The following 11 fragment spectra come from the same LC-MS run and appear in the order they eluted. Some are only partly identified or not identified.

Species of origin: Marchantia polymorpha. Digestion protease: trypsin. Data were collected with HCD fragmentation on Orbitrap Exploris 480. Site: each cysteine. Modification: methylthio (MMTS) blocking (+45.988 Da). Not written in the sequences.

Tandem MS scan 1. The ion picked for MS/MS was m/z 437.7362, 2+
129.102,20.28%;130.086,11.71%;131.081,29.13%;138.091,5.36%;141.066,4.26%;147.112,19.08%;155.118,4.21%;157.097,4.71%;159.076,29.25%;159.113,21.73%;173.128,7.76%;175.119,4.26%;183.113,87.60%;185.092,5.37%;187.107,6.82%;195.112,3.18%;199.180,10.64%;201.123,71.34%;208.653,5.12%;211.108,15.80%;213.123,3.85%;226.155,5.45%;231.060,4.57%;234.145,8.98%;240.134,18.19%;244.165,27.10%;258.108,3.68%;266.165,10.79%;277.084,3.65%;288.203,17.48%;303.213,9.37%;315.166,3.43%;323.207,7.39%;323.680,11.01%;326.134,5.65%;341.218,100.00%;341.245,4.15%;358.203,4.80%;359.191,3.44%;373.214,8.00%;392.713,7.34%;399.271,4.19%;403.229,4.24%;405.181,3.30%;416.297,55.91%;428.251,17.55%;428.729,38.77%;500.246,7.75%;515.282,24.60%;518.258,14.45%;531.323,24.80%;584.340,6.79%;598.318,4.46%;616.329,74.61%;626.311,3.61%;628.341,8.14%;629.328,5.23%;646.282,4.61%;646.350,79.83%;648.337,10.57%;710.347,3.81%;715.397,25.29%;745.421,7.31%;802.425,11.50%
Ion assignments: y1 = 147.112, y2 = 244.165, y3 = 341.218, y4 = 428.251, y5 = 515.282, y6 = 616.329, y7 = 715.397, y7^2 = 358.203, y8 = 802.425, b2 = 159.076, b4 = 359.191, y1-H2O = 129.102, y1-NH3 = 130.086, y2-H2O = 226.155, y3-H2O = 323.207, y6-H2O = 598.318, y8-H2O^2 = 392.713, b2-H2O = 141.066, b3-H2O = 240.134, a2 = 131.081, SP-CO internal = 157.097, SV-CO internal = 159.113, VT-CO internal = 173.128, VT-H2O internal = 183.113, SP internal = 185.092, SV internal = 187.107, PP internal = 195.112, VT internal = 201.123
Proposed peptide: ASVTSSPPK selected as M+1
Estimated confidence: very high, 99%
Close rivals: none
Source protein: UspA domain-containing protein (AXG93_2584s1430, A0A176VGL5) | Residues the ladder does not order: none

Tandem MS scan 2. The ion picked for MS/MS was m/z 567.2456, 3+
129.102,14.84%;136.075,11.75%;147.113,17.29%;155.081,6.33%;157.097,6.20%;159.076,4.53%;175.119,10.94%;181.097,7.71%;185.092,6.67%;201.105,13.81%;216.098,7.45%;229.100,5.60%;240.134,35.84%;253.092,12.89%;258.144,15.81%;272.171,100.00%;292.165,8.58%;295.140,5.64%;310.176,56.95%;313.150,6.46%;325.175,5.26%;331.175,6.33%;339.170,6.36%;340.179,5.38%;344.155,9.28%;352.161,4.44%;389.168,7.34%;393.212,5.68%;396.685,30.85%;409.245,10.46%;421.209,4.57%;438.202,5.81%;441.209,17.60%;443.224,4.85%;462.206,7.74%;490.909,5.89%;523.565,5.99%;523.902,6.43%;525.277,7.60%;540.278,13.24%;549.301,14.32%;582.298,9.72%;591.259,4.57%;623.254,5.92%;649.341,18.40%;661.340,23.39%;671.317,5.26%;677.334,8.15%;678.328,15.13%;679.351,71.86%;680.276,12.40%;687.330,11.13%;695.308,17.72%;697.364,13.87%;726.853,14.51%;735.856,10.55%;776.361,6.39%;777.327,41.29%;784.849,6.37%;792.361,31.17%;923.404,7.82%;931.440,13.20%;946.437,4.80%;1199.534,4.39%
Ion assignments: y1 = 175.119, y2 = 272.171, y5 = 623.254, y6 = 680.276, y7 = 777.327, y7^2 = 389.168, y14^2 = 784.849, y14^3 = 523.565, b2 = 229.100, b6 = 671.317, b8 = 923.404, b8^2 = 462.206, y5-H3PO4 = 525.277, y6-H3PO4 = 582.298, y7-H3PO4 = 679.351, y7-H3PO4^2 = 340.179, y9-H3PO4 = 931.440, y13-H3PO4^2 = 687.330, y14-H3PO4^2 = 735.856, a2 = 201.105, PSQ-H2O internal = 295.140, PSQ internal = 313.150, SQQ internal = 344.155, VHD internal = 352.161, PSQQ internal = 441.209, SQQV internal = 443.224, PSQQV internal = 540.278, PSQQVH internal = 677.334, y14^3 13C = 523.902
Proposed peptide: MPSQQVHDPGPSS(+79.97)PR
Estimated confidence: high, 90%
Close rivals: MPSQQVHDPGPS(+79.97)SPR, very low, 5%
The site of the modification is ambiguous.
Source protein: Uncharacterized protein (AXG93_1847s1050, A0A176VFG5) | Residues the ladder does not order: S3-V6, H7-D8, P11-S13

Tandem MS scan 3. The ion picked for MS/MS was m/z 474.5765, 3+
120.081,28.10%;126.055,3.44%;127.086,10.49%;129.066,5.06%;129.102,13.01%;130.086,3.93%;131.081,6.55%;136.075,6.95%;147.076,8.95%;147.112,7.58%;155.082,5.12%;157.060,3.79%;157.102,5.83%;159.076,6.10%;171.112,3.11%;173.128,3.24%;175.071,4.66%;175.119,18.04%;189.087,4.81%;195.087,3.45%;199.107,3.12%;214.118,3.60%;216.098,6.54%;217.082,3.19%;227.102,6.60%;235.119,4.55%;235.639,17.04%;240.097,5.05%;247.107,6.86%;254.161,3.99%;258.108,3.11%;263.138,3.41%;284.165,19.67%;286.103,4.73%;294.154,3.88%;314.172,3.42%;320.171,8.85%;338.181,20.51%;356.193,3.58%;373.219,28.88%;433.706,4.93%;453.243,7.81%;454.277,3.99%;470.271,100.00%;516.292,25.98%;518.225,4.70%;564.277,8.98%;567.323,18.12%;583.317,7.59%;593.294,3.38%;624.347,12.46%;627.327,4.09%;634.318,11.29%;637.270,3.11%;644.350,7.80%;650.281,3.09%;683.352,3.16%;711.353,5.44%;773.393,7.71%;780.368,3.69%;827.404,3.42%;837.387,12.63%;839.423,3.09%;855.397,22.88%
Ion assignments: y1 = 175.119, y3 = 373.219, y4 = 470.271, y4^2 = 235.639, y5 = 567.323, y5^2 = 284.165, y6 = 624.347, y7^2 = 356.193, b3 = 338.181, b5 = 564.277, b8 = 855.397, y4-NH3 = 453.243, b3-H2O = 320.171, b7-H2O = 780.368, b8-H2O = 837.387, a2 = 173.128, a8 = 827.404, GP-CO internal = 127.086, GP internal = 155.082, PT-CO internal = 171.112, PT internal = 199.107, PE internal = 227.102, HP internal = 235.119, PEFSG internal = 518.225, F immonium = 120.081
Proposed peptide: VTHPEFSGPPPTR
Estimated confidence: very high, 99%
Close rivals: none
Termini: one end was not made by the enzyme | Residues the ladder does not order: V1-H3, P4-E5, P11-T12

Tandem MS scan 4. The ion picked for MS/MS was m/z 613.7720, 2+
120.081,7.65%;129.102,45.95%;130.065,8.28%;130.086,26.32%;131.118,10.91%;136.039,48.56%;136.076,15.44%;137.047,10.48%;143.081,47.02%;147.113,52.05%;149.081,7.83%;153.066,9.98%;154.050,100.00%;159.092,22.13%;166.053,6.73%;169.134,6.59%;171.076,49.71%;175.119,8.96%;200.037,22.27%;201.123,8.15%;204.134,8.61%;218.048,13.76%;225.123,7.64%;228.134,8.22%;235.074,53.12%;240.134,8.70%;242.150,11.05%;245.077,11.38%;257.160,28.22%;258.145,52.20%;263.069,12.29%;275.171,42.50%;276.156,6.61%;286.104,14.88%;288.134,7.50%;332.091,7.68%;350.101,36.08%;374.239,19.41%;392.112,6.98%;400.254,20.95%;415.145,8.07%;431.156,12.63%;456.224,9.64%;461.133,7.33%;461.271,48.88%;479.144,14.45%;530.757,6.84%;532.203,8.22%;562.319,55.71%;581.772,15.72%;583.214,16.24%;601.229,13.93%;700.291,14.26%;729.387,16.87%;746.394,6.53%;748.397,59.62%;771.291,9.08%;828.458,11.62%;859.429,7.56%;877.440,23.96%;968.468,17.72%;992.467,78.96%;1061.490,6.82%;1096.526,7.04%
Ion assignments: y1 = 147.113, y2 = 275.171, y3 = 374.239, y4 = 461.271, y5 = 562.319, y6 = 748.397, y7 = 877.440, y8 = 992.467, b2 = 235.074, b3 = 350.101, b4 = 479.144, y1-H2O = 129.102, y1-NH3 = 130.086, y2-H2O = 257.160, y2-NH3 = 258.145, y7-H2O = 859.429, b2-CH4SO = 171.076, b3-CH4SO = 286.104, b3-H2O = 332.091, b4-CH4SO = 415.145, b4-H2O = 461.133, b5-CH4SO = 601.229, p-CH4SO^2 = 581.772, VQ internal = 228.134, DE internal = 245.077, M(+15.99)D internal = 263.069, WT internal = 288.134, M(+15.99)DE internal = 392.112, DEW internal = 431.156, DEWT internal = 532.203, W immonium = 159.092
Proposed peptide: SM(+15.99)DEWTSVQK
Estimated confidence: very high, 99%
Close rivals: none
Termini: one end was not made by the enzyme | Residues the ladder does not order: S1-M2

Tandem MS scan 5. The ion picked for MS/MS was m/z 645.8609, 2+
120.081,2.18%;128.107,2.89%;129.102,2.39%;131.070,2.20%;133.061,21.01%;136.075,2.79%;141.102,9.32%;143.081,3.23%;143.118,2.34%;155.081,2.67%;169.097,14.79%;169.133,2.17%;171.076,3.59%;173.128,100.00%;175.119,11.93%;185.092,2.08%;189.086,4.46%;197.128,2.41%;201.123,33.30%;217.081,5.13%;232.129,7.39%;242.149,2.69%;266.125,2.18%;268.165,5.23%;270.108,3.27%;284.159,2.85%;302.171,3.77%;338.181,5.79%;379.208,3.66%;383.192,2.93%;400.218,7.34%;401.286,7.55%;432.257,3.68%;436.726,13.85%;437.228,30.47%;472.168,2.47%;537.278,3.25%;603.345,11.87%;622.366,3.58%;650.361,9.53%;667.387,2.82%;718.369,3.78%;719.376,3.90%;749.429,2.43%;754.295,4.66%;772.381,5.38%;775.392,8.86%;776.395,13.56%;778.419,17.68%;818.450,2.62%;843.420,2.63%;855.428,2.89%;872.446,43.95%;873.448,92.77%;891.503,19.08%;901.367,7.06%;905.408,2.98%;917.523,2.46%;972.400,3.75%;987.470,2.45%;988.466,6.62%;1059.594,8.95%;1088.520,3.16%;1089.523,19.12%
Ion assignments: y1 = 133.061, y2 = 232.129, b2 = 143.081, b3 = 242.149, b5 = 400.218, b7 = 650.361, b8 = 778.419, b9 = 891.503, b11 = 1059.594, y4-NH3 = 383.192, a7 = 622.366
Proposed peptide: AAVSALHQLPAVN
Estimated confidence: high, 95%
Close rivals: none
Termini: one end was not made by the enzyme | Residues the ladder does not order: S4-A5, L6-H7, P10-A11

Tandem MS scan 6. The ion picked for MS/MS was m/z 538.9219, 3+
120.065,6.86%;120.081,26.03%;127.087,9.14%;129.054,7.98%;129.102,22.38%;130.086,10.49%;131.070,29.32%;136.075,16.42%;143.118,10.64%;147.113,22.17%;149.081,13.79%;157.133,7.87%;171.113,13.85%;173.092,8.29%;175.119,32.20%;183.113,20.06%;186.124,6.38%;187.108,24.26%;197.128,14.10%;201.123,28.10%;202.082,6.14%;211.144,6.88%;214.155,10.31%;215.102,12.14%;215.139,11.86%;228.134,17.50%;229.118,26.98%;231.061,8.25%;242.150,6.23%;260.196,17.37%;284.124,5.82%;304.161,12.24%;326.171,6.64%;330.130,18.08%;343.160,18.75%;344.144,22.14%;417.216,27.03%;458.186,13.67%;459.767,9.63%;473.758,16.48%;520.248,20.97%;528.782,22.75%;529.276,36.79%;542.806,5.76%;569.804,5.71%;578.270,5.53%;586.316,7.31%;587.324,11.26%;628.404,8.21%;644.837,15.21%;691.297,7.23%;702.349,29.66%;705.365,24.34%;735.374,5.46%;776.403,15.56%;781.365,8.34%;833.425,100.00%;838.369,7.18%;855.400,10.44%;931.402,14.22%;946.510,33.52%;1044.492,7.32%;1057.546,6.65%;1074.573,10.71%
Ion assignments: y1 = 175.119, y2 = 304.161, y8 = 931.402, y9 = 1044.492, b2 = 229.118, b3 = 344.144, y4-H3PO4 = 520.248, y6-H3PO4 = 705.365, y7-H3PO4 = 776.403, y8-H3PO4 = 833.425, y8-H3PO4^2 = 417.216, y9-H3PO4 = 946.510, y9-H3PO4^2 = 473.758, y10-H3PO4 = 1074.573, y11-H3PO4^2 = 587.324, y12-H3PO4^2 = 644.837, y13-H3PO4^2 = 702.349, a2 = 201.123, IG-CO internal = 143.118, IG internal = 171.113, GK internal = 186.124, DV-CO internal = 187.108, QI-CO internal = 214.155, DV internal = 215.102, VQ internal = 228.134, DD internal = 231.061, QI internal = 242.150, DDV internal = 330.130, DVQ internal = 343.160, DDVQ internal = 458.186, F immonium = 120.081
Proposed peptide: LDDVQIGAGKFS(+79.97)ER
Estimated confidence: very high, 98%
Close rivals: none
Source protein: Uncharacterized protein (AXG93_3102s1480, A0A176W9S1) | Residues the ladder does not order: L1-D2, V4-Q5, G7-S12

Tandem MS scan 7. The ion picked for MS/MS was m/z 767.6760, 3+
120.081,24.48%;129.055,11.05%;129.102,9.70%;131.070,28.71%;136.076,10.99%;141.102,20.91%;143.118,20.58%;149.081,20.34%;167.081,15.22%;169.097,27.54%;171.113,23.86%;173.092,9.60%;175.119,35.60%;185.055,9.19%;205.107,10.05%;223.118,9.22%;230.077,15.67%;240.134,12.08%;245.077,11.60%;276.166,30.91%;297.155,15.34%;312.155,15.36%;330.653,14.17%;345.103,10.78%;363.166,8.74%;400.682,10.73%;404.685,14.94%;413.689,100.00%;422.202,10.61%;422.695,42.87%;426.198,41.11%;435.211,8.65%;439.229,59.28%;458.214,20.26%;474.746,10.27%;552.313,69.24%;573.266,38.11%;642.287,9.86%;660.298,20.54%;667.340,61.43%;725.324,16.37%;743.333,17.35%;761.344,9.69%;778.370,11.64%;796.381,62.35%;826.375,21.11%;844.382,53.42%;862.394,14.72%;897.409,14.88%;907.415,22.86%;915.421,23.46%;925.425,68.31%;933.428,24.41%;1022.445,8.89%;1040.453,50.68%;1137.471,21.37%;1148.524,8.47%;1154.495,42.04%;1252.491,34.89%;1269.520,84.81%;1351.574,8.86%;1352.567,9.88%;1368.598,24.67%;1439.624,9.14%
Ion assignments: y1 = 175.119, y2 = 276.166, y3 = 439.229, y4 = 552.313, y5 = 667.340, y6 = 796.381, y7 = 925.425, y8 = 1040.453, y9 = 1154.495, y10 = 1269.520, y11 = 1368.598, y12 = 1439.624, b2 = 169.097, b3 = 240.134, b4 = 297.155, b5 = 426.198, b6 = 573.266, b7 = 660.298, b8 = 761.344, b9 = 862.394, b10 = 933.428, y3-NH3 = 422.202, y6-H2O = 778.370, y7-H2O = 907.415, y8-H2O = 1022.445, y9-NH3 = 1137.471, y10-NH3 = 1252.491, y11-NH3 = 1351.574, b7-H2O = 642.287, b8-H2O = 743.333, b9-H2O = 844.382, b10-H2O = 915.421, a2 = 141.102, AV-CO internal = 143.118, AV internal = 171.113, TA internal = 173.092, DN internal = 230.077, DE internal = 245.077, DND internal = 345.103, F immonium = 120.081, Y immonium = 136.076, y11-NH3 13C = 1352.567
Proposed peptide: PAAGEFSTTAVDNDEEDLYTR
Estimated confidence: very high, 99%
Close rivals: none
Source protein: 26S proteasome regulatory subunit 6B homolog (AXG93_3310s1180, A0A176W110) | Residues the ladder does not order: P1-A2

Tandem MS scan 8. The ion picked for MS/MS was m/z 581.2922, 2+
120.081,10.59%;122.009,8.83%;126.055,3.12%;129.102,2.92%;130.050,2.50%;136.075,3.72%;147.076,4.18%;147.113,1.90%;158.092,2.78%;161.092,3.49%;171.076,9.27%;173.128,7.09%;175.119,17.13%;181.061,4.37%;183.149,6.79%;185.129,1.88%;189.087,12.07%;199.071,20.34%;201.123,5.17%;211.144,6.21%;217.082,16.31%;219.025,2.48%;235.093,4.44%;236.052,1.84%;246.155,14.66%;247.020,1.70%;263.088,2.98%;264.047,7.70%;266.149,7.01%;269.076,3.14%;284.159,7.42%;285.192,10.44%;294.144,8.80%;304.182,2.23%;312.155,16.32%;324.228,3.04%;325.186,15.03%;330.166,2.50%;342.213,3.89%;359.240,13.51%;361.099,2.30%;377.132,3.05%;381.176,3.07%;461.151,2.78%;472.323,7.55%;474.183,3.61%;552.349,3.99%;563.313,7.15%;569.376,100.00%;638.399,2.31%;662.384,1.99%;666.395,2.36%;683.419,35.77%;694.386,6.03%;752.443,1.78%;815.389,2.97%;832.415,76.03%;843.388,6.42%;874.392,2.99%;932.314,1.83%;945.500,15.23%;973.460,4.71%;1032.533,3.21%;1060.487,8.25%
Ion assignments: y1 = 175.119, y2 = 246.155, y3 = 359.240, y4 = 472.323, y5 = 569.376, y5^2 = 285.192, y6 = 683.419, y6^2 = 342.213, y7 = 832.415, y8 = 945.500, y9 = 1032.533, b2 = 217.082, b3 = 330.166, y1-NH3 = 158.092, y5-NH3 = 552.349, y6-NH3 = 666.395, y7-NH3 = 815.389, b2-H2O = 199.071, b3-H2O = 312.155, b4-H2O = 461.151, a2 = 189.087, SI-CO internal = 173.128, PI-CO internal = 183.149, IA internal = 185.129, SI internal = 201.123, PI internal = 211.144, IC-CO internal = 235.093, CN-CO internal = 236.052, IC internal = 263.088, CN internal = 264.047, PII internal = 324.228, NPI internal = 325.186, CNP internal = 361.099, ICN internal = 377.132, ICNP internal = 474.183
Proposed peptide: ESICNPIIAR
Estimated confidence: very high, 99%
Close rivals: none
Termini: one end was not made by the enzyme | Residues the ladder does not order: none

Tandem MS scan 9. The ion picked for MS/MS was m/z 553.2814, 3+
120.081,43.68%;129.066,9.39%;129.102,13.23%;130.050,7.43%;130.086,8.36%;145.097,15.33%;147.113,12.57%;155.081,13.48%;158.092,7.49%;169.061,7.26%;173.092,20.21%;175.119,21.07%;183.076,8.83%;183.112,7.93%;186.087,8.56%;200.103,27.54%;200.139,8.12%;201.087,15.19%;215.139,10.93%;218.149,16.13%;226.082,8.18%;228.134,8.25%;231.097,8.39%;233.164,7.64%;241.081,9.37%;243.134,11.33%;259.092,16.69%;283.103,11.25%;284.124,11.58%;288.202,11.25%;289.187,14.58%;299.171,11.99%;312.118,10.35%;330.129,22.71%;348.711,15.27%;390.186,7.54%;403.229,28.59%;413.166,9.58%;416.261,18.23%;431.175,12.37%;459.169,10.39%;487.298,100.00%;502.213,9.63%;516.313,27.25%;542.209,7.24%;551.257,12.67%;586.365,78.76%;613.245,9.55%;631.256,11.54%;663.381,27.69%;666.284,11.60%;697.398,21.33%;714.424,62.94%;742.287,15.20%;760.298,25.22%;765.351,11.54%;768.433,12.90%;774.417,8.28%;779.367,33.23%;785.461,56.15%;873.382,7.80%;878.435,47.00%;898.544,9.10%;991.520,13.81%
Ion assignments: y1 = 175.119, y2 = 288.202, y3 = 416.261, y4 = 487.298, y5 = 586.365, y6 = 714.424, y7 = 785.461, y8 = 898.544, b2 = 173.092, b4 = 431.175, b5 = 502.213, b6 = 631.256, b7 = 760.298, b8 = 873.382, y1-NH3 = 158.092, y6-NH3 = 697.398, y7-NH3 = 768.433, b2-H2O = 155.081, b3-H2O = 284.124, b4-H2O = 413.166, b6-H2O = 613.245, b7-H2O = 742.287, a2 = 145.097, EA-H2O internal = 183.076, AQ internal = 200.103, QV-CO internal = 200.139, EA internal = 201.087, EI-CO internal = 215.139, QV internal = 228.134, TE internal = 231.097, EE-H2O internal = 241.081, EI internal = 243.134, EE internal = 259.092, AQV internal = 299.171, EEA-H2O internal = 312.118, EEA internal = 330.129, EEAE internal = 459.169
Proposed peptide: ATEEAEEIAQVAQLR
Estimated confidence: very high, 99%
Close rivals: none
Termini: one end was not made by the enzyme | Residues the ladder does not order: A1-T2

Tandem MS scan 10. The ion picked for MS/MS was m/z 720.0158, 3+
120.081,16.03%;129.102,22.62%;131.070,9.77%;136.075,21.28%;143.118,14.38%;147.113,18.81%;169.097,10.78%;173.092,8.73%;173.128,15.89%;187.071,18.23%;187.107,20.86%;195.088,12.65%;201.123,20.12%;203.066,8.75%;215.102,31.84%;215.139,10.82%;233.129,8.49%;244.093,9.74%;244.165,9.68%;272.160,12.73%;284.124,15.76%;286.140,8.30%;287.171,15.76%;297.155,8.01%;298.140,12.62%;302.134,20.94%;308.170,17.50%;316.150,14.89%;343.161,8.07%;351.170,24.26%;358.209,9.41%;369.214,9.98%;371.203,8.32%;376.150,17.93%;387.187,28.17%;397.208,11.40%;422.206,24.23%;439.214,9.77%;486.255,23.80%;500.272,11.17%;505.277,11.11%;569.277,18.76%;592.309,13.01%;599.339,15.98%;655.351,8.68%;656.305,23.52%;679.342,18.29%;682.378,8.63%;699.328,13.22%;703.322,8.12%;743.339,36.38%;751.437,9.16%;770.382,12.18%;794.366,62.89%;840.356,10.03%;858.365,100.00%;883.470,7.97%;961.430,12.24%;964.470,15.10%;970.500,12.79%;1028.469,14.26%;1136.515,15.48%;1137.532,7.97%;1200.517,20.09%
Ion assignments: y1 = 147.113, y3 = 371.203, y6 = 655.351, y7 = 770.382, y8 = 883.470, y9 = 970.500, b2 = 195.088, b3 = 308.170, b4 = 439.214, b6 = 699.328, y1-H2O = 129.102, Y immonium = 136.075
Proposed peptide: GHLMPYPYDISIDGQVSHK selected as M+1
Estimated confidence: high, 90%
Close rivals: none
Source protein: Phospholipase D (AXG93_492s1150, A0A176W3I9) | Residues the ladder does not order: G1-H2, P5-Y6, P7-I10, G14-V16, S17-H18

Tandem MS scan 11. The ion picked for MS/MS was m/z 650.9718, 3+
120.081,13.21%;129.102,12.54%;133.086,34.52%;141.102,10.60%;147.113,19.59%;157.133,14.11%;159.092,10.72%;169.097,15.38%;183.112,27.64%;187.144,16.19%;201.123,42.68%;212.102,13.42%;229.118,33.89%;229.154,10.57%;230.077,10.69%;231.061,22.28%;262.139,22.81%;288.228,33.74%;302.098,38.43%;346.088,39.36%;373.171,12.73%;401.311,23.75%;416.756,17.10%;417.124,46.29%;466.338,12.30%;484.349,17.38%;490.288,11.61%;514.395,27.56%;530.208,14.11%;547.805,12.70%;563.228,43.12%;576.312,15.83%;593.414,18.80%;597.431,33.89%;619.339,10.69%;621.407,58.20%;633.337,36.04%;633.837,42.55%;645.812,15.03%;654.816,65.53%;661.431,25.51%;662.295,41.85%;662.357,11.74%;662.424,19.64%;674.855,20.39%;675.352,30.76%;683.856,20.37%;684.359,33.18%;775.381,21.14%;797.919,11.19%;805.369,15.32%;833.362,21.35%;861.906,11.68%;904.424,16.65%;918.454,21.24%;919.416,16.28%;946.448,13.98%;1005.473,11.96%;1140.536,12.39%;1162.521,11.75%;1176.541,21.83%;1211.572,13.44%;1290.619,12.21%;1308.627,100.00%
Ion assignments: none
Proposed peptide: no reliable match